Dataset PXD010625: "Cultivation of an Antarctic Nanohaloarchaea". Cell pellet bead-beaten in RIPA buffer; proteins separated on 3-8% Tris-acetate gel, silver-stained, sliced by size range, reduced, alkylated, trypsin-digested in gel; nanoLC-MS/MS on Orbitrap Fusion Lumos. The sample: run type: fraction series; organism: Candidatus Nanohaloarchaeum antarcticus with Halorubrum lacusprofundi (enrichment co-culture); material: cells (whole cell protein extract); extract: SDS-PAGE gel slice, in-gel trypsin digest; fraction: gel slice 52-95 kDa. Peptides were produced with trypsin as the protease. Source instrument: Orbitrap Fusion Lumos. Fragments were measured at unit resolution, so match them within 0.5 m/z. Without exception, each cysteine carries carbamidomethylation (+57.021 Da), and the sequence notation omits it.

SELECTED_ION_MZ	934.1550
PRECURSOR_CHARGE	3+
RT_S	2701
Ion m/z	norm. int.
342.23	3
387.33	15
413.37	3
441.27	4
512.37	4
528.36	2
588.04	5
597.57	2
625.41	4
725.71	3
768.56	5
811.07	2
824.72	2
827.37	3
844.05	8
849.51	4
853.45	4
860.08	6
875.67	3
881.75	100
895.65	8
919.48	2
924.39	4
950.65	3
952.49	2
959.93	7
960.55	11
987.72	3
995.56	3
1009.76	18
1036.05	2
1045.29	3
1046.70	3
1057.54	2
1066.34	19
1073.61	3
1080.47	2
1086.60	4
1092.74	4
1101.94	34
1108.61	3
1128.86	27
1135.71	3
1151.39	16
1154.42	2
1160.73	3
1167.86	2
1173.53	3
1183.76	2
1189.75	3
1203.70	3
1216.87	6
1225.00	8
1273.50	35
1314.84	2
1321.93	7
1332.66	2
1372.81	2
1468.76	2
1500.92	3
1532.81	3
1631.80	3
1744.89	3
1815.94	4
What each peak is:
387.33: y3
588.04: y10^2+
824.72: y15^2+
860.08: y16^2+
881.75: y25^3+
895.65: y17^2+
959.93: y18^2+
1009.76: y19^2+
1066.34: y20^2+
1073.61: y9
1101.94: y21^2+
1135.71: b12-18
1151.39: y22^2+
1225.00: y23^2+
1273.50: y24^2+
1321.93: y25^2+
Suggested sequence: ASPPFVALVEAALGSTDTTERNADVRL
Posterior probability: 99%
Other possibilities: none close
Calculated monoisotopic mass: 2799.4403 Da | Matched intensity: 62% | Bonds covered: 14 of 26 | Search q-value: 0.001 | Precursor neutral mass: 2799.443 Da | Residues the ladder does not order: A1-S2, L13-D17, T19-D24, V25-L27